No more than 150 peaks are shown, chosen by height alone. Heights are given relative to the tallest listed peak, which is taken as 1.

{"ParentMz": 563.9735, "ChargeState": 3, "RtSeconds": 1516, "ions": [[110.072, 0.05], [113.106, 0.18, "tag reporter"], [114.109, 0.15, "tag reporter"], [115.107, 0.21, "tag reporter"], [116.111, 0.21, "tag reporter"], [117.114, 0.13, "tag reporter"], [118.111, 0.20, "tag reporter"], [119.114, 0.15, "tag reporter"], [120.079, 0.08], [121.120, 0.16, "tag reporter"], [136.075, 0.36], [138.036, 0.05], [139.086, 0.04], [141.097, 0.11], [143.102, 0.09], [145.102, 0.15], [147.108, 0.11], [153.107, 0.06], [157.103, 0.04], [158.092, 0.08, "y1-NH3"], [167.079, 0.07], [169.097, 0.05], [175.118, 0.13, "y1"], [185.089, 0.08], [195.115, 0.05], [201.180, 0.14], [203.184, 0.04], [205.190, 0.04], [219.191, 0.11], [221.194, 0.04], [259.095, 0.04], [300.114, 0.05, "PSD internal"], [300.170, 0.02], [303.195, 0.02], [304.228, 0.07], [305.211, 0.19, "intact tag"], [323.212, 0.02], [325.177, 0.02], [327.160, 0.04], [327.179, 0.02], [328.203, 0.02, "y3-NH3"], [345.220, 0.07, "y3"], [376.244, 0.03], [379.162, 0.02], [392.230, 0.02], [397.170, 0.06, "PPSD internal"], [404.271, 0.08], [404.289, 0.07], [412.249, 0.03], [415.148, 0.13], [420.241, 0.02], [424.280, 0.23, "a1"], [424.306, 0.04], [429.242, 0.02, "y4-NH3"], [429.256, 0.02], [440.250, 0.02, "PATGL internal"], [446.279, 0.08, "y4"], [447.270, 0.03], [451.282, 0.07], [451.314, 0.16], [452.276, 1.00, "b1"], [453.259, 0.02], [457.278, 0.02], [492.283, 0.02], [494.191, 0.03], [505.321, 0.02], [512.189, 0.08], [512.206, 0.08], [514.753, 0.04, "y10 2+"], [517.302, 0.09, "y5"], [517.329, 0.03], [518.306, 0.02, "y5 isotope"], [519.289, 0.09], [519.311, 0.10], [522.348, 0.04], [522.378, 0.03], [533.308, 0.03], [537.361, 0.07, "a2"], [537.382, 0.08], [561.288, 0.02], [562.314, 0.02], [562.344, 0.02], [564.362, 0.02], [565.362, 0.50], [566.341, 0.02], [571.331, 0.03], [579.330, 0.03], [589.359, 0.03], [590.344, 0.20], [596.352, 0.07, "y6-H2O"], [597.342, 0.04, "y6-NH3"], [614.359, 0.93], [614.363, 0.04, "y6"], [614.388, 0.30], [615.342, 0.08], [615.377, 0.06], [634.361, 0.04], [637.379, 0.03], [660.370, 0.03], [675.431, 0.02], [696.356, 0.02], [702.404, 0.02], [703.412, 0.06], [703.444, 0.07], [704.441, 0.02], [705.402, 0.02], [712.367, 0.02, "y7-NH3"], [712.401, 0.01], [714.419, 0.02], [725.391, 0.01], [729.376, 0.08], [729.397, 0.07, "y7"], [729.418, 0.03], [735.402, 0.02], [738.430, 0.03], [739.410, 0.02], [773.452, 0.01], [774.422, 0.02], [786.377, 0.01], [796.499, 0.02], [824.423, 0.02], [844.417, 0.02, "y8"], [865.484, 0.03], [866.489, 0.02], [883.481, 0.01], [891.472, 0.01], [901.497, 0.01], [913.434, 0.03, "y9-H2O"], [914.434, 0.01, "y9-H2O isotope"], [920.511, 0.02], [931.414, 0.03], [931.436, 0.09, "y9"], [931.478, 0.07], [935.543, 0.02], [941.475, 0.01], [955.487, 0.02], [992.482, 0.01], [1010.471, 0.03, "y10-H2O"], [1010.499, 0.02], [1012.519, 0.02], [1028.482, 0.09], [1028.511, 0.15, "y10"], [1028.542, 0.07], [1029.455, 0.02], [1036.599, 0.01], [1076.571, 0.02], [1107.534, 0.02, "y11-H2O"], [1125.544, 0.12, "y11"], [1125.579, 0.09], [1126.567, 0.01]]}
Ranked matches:
1) (+304.21)-FLPPSDDPATGLR - high
Mods: an iTRAQ 8-plex tag on the N-terminus
Intensity explained: 38%
Cleavages seen: 11 of 12
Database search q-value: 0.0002
Source protein: Alpha/beta hydrolase fold-3 domain-containing protein (Ahy_B10g103163, A0A444X3C5)
Protein positions: 35-47
Measured neutral mass: 1688.899 Da
Order taken from the database: G11-L12

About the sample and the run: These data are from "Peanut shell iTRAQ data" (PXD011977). The sample was prepared from Arachis hypogaea. Conditions of this sample: run type: fraction series; material: shell; extract: high-pH reversed-phase peptide fraction; itraq channels: mixed treatment conditions. The peptides come from proteins digested with trypsin. The spectra were recorded on TripleTOF 5600.